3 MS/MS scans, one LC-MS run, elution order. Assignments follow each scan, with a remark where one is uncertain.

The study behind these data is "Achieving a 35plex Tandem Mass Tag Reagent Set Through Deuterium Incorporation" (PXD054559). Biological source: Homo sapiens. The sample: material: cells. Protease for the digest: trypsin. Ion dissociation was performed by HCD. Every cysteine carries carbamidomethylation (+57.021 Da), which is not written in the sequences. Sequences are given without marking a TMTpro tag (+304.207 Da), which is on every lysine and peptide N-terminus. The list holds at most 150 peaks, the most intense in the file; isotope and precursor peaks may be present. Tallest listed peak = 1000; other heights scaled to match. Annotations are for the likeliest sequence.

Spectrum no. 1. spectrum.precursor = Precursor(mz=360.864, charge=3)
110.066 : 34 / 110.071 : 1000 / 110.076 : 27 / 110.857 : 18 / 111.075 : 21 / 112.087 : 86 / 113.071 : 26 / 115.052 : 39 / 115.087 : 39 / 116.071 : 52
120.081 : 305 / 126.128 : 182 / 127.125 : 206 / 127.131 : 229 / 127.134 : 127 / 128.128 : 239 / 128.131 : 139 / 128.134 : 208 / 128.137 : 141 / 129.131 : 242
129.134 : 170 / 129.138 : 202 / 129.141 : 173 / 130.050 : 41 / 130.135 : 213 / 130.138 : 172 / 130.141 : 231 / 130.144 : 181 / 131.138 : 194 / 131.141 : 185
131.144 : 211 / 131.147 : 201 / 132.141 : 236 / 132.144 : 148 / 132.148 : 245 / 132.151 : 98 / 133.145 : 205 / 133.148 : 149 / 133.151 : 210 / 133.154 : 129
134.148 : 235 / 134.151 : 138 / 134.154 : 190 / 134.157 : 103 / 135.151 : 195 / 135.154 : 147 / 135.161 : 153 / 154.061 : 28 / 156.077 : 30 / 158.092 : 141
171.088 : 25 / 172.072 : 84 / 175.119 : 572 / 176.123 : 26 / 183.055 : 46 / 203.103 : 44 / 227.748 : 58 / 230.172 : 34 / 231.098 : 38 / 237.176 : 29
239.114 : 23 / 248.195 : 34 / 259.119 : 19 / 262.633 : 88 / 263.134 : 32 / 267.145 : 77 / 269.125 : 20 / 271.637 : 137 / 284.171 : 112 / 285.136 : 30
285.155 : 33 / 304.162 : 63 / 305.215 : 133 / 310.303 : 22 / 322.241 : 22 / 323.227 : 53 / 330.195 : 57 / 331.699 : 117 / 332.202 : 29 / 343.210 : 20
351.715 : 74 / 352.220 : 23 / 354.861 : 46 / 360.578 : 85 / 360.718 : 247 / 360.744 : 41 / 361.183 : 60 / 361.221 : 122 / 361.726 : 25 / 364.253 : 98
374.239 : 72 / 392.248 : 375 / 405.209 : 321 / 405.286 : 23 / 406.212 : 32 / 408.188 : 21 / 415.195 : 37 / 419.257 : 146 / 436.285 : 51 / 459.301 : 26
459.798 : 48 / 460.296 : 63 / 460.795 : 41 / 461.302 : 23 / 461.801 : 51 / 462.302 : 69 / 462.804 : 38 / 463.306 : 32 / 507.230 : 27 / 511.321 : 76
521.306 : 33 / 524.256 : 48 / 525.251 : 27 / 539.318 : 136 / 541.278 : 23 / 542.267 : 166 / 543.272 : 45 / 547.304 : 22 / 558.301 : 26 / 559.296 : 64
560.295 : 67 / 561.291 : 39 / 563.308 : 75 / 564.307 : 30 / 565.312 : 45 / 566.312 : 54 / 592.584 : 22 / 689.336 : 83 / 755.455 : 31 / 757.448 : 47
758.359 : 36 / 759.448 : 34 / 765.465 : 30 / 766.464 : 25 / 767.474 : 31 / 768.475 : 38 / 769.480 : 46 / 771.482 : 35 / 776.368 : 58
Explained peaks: -
Putative peptide: unidentified

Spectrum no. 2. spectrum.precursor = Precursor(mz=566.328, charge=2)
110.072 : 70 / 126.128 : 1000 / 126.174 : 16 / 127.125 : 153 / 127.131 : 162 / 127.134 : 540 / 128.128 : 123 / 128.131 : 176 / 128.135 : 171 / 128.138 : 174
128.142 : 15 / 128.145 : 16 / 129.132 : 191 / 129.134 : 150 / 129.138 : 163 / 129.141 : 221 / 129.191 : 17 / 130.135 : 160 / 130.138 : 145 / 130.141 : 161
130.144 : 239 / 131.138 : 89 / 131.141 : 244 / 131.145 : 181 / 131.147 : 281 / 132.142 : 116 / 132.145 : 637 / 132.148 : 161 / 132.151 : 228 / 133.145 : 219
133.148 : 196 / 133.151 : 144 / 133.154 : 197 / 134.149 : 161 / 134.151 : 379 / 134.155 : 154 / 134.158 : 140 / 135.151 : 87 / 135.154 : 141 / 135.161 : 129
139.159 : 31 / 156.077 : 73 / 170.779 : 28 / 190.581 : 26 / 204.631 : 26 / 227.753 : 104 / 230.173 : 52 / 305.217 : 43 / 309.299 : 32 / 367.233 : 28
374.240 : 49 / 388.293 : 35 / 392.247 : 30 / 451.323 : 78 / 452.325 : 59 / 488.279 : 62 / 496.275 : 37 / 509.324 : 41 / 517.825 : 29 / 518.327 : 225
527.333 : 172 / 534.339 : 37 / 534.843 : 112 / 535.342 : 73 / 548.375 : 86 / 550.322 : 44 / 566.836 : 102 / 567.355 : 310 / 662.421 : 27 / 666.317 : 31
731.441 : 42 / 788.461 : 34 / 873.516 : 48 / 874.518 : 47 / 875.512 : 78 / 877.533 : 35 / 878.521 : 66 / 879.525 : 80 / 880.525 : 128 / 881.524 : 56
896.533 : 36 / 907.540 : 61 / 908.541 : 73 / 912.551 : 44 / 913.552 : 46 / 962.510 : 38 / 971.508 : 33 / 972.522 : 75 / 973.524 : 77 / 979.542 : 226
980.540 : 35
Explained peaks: -
Putative peptide: unidentified

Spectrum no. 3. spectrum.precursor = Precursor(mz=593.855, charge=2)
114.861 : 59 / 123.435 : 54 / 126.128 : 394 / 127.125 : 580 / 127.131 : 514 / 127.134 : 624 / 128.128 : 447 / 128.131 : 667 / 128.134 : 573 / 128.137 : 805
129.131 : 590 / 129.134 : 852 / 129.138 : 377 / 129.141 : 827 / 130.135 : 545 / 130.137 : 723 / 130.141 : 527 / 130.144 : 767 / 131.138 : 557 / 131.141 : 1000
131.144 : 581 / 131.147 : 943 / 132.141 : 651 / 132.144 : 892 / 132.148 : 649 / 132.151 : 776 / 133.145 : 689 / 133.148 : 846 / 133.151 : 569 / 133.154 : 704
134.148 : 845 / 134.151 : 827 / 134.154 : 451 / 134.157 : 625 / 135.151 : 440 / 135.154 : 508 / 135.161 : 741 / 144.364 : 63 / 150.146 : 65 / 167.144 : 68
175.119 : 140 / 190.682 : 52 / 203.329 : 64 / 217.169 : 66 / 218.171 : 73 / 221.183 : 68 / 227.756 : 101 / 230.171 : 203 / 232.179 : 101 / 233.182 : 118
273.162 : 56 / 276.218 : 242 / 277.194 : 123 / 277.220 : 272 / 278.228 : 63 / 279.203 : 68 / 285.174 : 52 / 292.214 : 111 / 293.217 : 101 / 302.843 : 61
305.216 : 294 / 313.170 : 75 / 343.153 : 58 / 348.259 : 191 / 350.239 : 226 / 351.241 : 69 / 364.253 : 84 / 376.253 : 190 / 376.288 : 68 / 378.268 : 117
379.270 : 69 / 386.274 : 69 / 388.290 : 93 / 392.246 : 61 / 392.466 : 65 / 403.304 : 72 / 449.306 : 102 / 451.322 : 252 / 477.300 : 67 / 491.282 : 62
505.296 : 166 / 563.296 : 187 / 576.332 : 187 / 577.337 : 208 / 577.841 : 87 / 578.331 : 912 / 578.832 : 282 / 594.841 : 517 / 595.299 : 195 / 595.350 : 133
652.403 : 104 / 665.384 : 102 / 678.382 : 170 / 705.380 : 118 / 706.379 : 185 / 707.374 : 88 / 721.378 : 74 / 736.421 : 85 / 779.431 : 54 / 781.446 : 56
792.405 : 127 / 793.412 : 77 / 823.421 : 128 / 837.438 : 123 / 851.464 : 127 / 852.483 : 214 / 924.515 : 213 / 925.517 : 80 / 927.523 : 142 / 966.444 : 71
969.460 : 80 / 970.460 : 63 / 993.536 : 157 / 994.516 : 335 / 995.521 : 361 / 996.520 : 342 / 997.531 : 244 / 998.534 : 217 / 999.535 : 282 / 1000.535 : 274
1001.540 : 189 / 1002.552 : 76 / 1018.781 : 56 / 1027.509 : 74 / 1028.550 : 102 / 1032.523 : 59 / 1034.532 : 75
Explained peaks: -
Putative peptide: none found